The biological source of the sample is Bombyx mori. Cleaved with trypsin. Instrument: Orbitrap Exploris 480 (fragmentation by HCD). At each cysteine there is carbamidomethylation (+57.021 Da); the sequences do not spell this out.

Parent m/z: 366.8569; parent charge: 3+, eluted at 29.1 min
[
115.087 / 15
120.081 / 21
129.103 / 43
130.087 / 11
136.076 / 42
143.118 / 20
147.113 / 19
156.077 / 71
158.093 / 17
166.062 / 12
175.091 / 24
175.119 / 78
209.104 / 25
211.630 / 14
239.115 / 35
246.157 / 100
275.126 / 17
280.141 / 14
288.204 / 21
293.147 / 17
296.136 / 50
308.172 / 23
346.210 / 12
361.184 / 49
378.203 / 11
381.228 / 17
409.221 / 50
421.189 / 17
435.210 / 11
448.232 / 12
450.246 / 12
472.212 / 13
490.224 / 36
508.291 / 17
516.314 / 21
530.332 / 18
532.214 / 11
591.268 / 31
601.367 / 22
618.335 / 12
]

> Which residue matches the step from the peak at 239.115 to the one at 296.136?
The residue mass of glycine (G) is 57.021, which matches the gap of 57.021.

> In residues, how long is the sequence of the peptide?
Residues: 10.

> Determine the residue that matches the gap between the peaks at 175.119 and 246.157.
Observed 71.038, residue mass 71.037, matched to alanine (A).

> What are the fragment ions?
ion	m/z
y1	175.119
y2	246.157
y3	361.184
y4	490.224
y5	591.268
b2	239.115
b3	296.136
b4	409.221
b5	508.291
y1-NH3	158.093
y4-H2O	472.212
a4	381.228
internal-HGL	308.172

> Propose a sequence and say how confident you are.
1. THGLVTEDAR (99%)

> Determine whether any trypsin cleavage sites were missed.
No missed cleavages.

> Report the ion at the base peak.
You are looking at y2 at m/z 246.157, which corresponds to the last 2 residues (AR), charge 1+.